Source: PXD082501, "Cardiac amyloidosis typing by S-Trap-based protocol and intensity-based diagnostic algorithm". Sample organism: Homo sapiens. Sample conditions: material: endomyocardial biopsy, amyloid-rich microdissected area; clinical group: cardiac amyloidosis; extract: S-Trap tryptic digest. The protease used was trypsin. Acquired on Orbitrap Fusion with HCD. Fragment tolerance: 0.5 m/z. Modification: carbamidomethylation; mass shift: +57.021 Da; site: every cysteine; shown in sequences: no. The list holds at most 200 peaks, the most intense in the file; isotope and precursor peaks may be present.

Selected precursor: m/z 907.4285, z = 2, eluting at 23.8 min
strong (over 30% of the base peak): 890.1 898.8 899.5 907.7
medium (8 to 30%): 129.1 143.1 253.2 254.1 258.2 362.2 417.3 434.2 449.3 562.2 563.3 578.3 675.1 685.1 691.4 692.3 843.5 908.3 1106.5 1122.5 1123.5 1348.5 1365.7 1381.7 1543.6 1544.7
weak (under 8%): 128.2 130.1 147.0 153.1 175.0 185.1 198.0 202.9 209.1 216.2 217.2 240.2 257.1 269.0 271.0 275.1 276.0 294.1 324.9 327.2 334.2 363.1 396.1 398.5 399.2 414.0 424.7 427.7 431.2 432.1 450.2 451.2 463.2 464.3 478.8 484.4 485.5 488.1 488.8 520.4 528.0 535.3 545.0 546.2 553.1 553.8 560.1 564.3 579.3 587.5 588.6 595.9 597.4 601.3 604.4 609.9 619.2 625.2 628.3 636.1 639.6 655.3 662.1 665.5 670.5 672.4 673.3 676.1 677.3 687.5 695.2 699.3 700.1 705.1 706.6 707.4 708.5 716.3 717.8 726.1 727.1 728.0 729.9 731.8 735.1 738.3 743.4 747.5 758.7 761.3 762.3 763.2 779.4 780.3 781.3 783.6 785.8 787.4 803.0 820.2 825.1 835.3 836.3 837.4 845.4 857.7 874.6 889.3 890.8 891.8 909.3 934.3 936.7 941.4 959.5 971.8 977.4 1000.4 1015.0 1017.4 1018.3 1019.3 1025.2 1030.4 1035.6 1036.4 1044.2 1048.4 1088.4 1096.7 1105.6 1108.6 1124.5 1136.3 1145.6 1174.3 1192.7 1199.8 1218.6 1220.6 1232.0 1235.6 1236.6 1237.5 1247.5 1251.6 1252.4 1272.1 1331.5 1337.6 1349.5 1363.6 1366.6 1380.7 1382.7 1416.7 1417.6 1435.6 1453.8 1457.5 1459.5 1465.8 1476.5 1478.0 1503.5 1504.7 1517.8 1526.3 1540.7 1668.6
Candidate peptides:
  QK(me)YEESQSELESSQK | more likely than not, 70%
Observed mass: 1812.842 Da
Fragment matches:
* 147.0 = y1
* 275.1 = y2
* 362.2 = y3
* 449.3 = y4
* 578.3 = y5
* 691.4 = y6
* 1035.6 = y9
* 1122.5 = y10
* 1251.6 = y11
* 1380.7 = y12
* 1543.6 = y13
* 843.5 = y14²⁺
* 434.2 = b3
* 563.3 = b4
* 779.4 = b6
* 1123.5 = b9
* 1236.6 = b10
* 1365.7 = b11
* 129.1 = y1-H2O
* 258.2 = y2-NH3
* 1363.6 = y12-NH3
* 253.2 = b2-H2O
* 254.1 = b2-NH3
* 417.3 = b3-NH3
* 546.2 = b4-NH3
* 1106.5 = b9-NH3
* 1218.6 = b10-H2O
* 1348.5 = b11-NH3
* 1435.6 = b12-NH3
* 535.3 = a4
* 562.2 = b9²⁺ or y10²⁺
* 898.8 = precursor-H2O²⁺
* 363.1 = y3 M+1
* 450.2 = y4 M+1
* 579.3 = y5 M+1
* 1036.4 = y9 M+1
* 1124.5 = b9 M+1
* 1237.5 = b10 M+1
* 1349.5 = b11-NH3 M+1
* 1366.6 = b11 M+1